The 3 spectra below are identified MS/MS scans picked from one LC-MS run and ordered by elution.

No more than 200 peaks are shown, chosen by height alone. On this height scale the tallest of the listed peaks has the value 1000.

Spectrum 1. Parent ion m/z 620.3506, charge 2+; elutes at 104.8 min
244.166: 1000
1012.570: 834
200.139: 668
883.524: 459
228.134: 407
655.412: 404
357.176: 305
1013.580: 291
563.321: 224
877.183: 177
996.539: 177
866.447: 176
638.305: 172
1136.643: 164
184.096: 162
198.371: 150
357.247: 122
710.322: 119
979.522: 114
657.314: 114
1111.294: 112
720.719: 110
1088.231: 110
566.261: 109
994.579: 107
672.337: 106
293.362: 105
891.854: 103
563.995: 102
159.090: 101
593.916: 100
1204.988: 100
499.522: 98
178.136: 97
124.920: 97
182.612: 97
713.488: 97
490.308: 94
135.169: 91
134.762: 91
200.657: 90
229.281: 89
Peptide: NLEK[+100.0160]ANLLPK
ID confidence: highly likely
Assigned peaks:
- a2, 200.14
- b2, 228.13
- y2, 244.17
- b3, 357.18
- y3, 357.25
- y9^2+, 563.32
- b5-18, 638.31
- y6, 655.41
- y7, 883.52
- b8-17, 979.52
- b8, 996.54
- y8, 1012.57
- y8 M+1, 1013.58

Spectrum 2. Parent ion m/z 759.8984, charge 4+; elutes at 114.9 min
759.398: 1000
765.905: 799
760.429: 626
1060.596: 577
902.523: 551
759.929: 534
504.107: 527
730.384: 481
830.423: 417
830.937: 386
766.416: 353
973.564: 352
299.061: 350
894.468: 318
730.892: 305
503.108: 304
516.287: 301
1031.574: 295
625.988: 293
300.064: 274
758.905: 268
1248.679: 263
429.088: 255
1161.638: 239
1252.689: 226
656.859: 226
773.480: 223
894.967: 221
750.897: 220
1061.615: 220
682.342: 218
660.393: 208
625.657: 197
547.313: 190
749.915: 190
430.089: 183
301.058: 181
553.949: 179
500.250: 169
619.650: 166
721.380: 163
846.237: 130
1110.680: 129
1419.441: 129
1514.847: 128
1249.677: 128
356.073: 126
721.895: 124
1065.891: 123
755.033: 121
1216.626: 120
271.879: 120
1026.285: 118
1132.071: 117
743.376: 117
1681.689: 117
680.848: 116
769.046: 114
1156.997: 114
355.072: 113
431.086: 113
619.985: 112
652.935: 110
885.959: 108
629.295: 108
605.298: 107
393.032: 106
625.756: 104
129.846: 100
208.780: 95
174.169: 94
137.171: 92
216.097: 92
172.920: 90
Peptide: LRK[+100.0160]PIHADPPSFAEQSTSAEILETGIK isolated at M+1
ID confidence: highly likely
Assigned peaks:
- internal QS, 216.10
- internal PPSFA, 500.25
- b8^2+, 516.29
- y5, 547.31
- b14^3+, 553.95
- b16^3+, 625.66
- b16^3+ M+1, 625.99
- internal PPSFAE, 629.30
- b11^2+, 656.86
- y6, 660.39
- b12-18^2+, 721.38
- b12^2+, 730.38
- b12^2+ M+1, 730.89
- b20^3+, 755.03
- b13^2+, 765.91
- y7, 773.48
- b14^2+, 830.42
- b15-17^2+, 885.96
- b15^2+, 894.47
- b15^2+ M+1, 894.97
- y8, 902.52
- y9, 973.56
- b8, 1031.57
- y10, 1060.60
- b20^2+, 1132.07
- y11, 1161.64
- y12, 1248.68
- y12 M+1, 1249.68

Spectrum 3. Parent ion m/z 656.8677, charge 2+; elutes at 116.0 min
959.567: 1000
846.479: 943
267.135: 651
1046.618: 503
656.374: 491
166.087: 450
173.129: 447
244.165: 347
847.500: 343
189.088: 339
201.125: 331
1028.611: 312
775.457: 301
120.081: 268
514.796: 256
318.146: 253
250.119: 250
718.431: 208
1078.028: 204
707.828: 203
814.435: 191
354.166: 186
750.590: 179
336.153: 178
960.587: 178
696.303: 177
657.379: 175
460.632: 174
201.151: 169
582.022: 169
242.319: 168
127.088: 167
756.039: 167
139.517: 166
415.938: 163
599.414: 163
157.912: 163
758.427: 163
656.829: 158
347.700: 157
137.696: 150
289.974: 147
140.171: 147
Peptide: TVQPHVLAISTF
ID confidence: almost certain
Assigned peaks:
- F immonium, 120.08
- y1, 166.09
- a2, 173.13
- internal ST, 189.09
- b2, 201.13
- y2, 267.14
- y3-18, 336.15
- y3, 354.17
- b10-18^2+, 514.80
- b7-17, 758.43
- b7, 775.46
- b8, 846.48
- b9, 959.57
- b10-18, 1028.61
- b10, 1046.62

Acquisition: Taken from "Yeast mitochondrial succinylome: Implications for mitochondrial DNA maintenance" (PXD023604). Species of origin: Saccharomyces cerevisiae. Mitoplast proteins acetone-precipitated, reduced, alkylated, trypsin-digested, oxidised with H2O2, C18 SPE; 5% kept for protein background, 95% enriched with anti-succinyllysine antibody resin; LC-MS/MS on LTQ Orbitrap Elite. Experimental condition: material: mitochondria (mitoplasts); genotype: wild type; extract: anti-succinyllysine enrichment. Enzymatic digestion was performed using trypsin. The mass spectrometer used was LTQ Orbitrap Elite, with HCD as the fragmentation method.